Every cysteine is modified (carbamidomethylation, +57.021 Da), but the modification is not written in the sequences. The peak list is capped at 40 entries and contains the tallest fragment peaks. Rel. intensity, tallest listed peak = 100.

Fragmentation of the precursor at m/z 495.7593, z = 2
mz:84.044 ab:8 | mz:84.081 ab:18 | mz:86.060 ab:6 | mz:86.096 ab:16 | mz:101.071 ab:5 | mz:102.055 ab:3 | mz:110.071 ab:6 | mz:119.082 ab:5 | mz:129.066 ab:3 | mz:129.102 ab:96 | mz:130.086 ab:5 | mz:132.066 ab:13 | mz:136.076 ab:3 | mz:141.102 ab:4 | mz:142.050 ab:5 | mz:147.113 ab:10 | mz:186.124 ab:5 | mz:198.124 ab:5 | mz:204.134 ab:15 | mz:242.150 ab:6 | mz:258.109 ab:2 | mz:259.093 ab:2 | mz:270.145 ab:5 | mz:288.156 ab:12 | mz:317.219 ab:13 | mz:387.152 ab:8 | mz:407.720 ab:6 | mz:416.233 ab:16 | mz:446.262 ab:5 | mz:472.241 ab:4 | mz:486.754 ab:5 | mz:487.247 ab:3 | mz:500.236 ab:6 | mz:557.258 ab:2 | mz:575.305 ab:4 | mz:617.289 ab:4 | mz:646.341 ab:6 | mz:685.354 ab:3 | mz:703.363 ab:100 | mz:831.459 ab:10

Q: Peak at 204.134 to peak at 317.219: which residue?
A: The interval measures 113.085 and matches leucine or isoleucine (L/I), residue mass 113.084.

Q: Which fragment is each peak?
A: 84.044 immonium Q-NH3, 84.081 immonium K-NH3, 86.096 immonium L/I, 101.071 a1, 110.071 immonium H, 129.102 y1-H2O, 130.086 y1-NH3, 147.113 y1, 186.124 y2-H2O, 204.134 y2, 242.150 b2, 317.219 y3, 486.754 parent-H2O(2+), 487.247 parent-NH3(2+)

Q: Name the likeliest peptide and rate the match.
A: QIHKS(+79.97)IGK 0.99

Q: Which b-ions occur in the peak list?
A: b2.

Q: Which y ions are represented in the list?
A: y1, y2 and y3.

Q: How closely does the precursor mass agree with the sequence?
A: The deviation from the calculated m/z of 495.7602 is -1.9 ppm.